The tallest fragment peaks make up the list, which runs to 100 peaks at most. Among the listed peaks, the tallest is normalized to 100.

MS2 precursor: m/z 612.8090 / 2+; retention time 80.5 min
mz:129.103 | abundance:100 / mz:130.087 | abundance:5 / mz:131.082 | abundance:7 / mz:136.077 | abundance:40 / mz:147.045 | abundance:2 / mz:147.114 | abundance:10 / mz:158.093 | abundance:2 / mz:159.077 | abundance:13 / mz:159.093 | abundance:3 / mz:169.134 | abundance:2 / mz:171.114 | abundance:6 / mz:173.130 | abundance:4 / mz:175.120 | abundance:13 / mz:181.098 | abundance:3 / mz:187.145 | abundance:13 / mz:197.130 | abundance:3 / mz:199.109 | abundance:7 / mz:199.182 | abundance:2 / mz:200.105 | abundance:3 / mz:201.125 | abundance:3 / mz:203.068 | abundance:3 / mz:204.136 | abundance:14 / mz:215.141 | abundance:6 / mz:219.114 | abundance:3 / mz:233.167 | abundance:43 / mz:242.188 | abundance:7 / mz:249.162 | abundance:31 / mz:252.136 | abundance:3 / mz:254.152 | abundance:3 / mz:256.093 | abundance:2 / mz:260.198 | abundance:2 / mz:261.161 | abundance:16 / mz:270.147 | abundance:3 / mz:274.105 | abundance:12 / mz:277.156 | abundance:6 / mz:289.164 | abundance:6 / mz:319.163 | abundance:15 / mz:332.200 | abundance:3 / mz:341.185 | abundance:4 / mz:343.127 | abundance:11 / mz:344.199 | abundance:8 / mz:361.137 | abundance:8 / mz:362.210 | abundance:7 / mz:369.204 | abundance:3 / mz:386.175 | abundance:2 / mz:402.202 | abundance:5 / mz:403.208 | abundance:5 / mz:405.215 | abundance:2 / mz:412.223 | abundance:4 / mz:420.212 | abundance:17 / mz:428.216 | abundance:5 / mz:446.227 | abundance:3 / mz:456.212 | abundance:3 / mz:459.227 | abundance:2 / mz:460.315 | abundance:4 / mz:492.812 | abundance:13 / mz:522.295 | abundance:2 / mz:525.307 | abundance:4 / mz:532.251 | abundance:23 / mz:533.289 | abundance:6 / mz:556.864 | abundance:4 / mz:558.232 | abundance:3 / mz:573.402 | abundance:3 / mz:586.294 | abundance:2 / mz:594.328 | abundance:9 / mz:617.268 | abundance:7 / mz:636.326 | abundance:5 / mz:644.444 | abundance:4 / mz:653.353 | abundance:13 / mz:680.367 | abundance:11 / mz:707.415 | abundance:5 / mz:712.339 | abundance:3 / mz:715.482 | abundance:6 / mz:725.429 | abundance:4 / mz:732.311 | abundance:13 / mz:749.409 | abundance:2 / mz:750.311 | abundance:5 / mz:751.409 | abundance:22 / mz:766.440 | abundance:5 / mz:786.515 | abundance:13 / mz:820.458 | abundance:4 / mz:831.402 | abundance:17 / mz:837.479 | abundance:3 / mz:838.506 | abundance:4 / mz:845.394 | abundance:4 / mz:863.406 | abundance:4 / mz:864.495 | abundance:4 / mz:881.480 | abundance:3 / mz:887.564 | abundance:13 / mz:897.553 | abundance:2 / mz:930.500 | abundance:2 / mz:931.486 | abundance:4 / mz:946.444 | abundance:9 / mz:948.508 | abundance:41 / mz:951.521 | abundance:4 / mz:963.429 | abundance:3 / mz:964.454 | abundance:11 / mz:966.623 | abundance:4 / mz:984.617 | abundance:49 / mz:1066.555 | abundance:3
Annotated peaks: 147.114 [y1 +K], 204.136 [y2 +G], 319.163 [y3 +N[Deamidated]], 420.212 [y4 +T], 680.367 [y6 +FL], 751.409 [y7 +A], 864.495 [y8 +I], 951.521 [y9 +S], 1066.555 [y10 +D], 159.077 [b2 +TG], 274.105 [b3 +D], 361.137 [b4 +S], 129.103 [y1-H2O], 130.087 [y1-NH3], 402.202 [y4-H2O], 256.093 [b3-H2O], 343.127 [b4-H2O], 456.212 [b5-H2O], 131.082 [a2]
Putative IDs:
1. TGDSIAFLTN[Deamidated]GK: high
Mods: deamidation on N10 | Molecular formula: C53H85N13O20 | Calculated monoisotopic mass: 1223.6034 Da | Matched intensity: 30% | Backbone bonds with an ion: 9 of 11 | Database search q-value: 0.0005 | Source protein: FK506-binding protein (FKBP45, Q4JI71) | Protein positions: 70-81 | Measured neutral mass: 1223.603 Da | Residues the ladder does not order: T1-G2, F7-L8

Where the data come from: Species: Bombyx mori. The sample: material: whole animal; time: egg, freshly laid (white); stage: egg. Protein cleavage by trypsin. Precursors were fragmented using HCD; instrument: Orbitrap Exploris 480.